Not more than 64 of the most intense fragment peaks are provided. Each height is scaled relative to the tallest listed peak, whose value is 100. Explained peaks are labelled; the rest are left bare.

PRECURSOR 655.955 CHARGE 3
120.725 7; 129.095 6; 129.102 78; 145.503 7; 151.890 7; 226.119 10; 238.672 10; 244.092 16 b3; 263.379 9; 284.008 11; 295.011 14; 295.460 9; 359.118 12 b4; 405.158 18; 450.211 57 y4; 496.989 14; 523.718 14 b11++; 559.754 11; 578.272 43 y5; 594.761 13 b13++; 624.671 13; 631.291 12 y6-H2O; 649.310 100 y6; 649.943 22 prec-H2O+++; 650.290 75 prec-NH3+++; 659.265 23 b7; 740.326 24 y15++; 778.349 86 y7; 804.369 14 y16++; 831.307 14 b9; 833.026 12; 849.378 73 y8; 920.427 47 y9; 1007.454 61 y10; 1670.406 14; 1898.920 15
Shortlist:
* GGEDKGDGDKSAAEAQGMSR (firm)
Modifications: none
Formula: C75H124N26O34S
Monoisotopic mass: 1964.8494 Da
Taxon: Homo sapiens
Residues the ladder does not order: G1-E3, G6-D7, G8-D9, G17-R20

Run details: The sample is from Homo sapiens. MS/MS fragmentation: HCD.